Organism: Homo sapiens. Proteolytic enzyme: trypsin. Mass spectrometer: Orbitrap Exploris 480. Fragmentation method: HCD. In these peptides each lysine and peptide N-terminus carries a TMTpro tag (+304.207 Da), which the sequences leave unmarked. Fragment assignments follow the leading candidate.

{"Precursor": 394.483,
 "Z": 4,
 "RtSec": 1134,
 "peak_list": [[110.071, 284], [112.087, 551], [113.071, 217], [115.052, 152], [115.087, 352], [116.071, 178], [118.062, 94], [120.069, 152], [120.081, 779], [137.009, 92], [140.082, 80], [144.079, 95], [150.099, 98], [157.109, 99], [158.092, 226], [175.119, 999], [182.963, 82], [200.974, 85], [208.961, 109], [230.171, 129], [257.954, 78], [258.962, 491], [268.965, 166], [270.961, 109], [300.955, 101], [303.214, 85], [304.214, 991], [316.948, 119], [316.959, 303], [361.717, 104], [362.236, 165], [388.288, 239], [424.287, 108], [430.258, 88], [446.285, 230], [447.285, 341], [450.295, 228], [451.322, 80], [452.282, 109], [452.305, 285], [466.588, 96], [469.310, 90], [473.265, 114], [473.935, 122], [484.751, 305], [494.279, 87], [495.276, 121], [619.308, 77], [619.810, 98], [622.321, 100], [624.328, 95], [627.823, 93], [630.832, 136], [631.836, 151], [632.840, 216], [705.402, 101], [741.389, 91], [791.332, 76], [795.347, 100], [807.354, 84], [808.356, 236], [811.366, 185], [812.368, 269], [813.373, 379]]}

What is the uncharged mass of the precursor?
A neutral mass of 1573.903 Da follows from (m/z − 1.00728) × 4.

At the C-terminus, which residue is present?
Residue: arginine (R).

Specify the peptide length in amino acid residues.
It contains 7 residues.

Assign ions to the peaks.
112.09 = Imm-R-NH3, 120.08 = Imm-F, 157.11 = y1-H2O+, 158.09 = y1-NH3+, 175.12 = y1+, 304.21 = y2++, 361.72 = b3++, 424.29 = a1+, 452.28 = b1+, 484.75 = b5++, 705.40 = b3-NH3+

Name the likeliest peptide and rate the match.
FRNMDKR
Chance of being right: 0.95
Competing matches: none

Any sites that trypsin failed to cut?
Uncut after R2 and K6; total 2.